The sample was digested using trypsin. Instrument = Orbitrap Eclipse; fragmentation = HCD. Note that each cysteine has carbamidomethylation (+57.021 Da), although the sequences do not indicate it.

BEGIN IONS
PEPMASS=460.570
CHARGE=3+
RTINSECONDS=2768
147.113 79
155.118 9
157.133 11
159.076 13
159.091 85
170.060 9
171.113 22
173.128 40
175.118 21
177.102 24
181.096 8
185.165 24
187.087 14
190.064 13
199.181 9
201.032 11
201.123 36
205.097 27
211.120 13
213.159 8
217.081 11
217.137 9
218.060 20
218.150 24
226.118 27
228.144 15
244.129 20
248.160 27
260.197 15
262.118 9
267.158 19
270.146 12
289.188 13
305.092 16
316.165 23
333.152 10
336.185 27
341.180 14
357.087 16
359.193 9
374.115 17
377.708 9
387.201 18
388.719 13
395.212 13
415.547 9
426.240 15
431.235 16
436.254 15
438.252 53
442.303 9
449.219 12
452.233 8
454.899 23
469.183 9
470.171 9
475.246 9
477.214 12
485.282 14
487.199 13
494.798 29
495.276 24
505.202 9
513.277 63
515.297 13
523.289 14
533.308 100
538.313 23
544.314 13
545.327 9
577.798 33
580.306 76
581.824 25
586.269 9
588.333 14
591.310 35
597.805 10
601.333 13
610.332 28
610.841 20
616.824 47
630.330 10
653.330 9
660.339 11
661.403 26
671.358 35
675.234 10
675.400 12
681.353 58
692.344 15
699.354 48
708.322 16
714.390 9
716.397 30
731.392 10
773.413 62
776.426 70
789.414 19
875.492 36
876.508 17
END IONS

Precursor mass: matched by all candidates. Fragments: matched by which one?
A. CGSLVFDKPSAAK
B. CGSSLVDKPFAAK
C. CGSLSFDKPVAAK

The peptide is CGSSLVDKPFAAK (B).

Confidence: 0.99
What each peak is: y(5) (533.308) | y(1) (147.113) | y(7) (776.426) | y(8)(2+) (438.252) | y(2)-NH3 (201.123) | y(8) (875.492) | y(9)(2+) (494.798) | y(12)(2+) (610.332) | y(6) (661.403) | y(11)(2+) (581.824) | y(2) (218.150) | int(PFA) (316.165) | p-NH3(3+) (454.899) | y(10)(2+) (538.313) | b(2) (218.060) | y(5)(2+) (267.158) | int(PFAA) (387.201) | b(4)-H2O (374.115) | b(3) (305.092) | y(4) (436.254) | int(DKP) (341.180) | y(12)-H2O(2+) (601.333) | b(5)-H2O (487.199) | a(2) (190.064) | y(3) (289.188) | y(7)(2+) (388.719) | a(5) (477.214) | b(5) (505.202) | b(6)-H2O (586.269)
Another precursor seems to contribute: FGGALDAAAK (2+, m/z 460.74): b(2) (205.097) | b(3) (262.118) | y(6) (588.333) | y(8) (716.397) | y(9) (773.413)